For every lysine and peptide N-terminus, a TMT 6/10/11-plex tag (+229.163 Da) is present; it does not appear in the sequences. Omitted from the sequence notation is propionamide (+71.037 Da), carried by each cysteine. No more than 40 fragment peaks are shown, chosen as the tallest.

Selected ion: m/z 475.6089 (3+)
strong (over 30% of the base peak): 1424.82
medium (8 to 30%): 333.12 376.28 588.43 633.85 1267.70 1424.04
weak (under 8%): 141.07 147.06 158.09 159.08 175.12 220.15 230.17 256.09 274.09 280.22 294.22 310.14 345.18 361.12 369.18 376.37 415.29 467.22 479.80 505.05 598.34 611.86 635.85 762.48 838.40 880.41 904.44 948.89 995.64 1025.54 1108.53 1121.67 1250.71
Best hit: KLEEYER (90%)
PTMs: only the fixed ones
Formula: C58[13C]8H107N13[15N]2O19
Monoisotopic mass: 1423.8077 Da
Precursor error: -2.0 ppm
Explained intensity: 44%
Backbone bonds with an ion: 5 of 6
Protein: Ras/Rap GTPase-activating protein SynGAP (Syngap1, F6SEU4)
Protein's organism: Mus musculus
Neutral mass: 1423.805 Da
Stretches of unproven order: L2-E3
Assignments:
- y1, 175.12
- y3, 467.22
- y6, 838.40
- b1^2+, 294.22
- b3^2+, 415.29
- b4^2+, 479.80
- b5, 1121.67
- b6, 1250.71
- y1-NH3, 158.09
- p, 1424.82
- whole tag, 230.17

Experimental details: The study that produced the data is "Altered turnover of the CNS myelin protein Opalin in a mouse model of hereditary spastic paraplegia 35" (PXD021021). Sample origin: Mus musculus. Sample conditions: material: brain myelin; mixed conditions: wild type and FA2H knockout at 6, 13 and 17 months. The digestion used trypsin. The peptides were measured on LTQ Orbitrap Velos. The software merged each recognised isotope cluster into one peak at charge 1.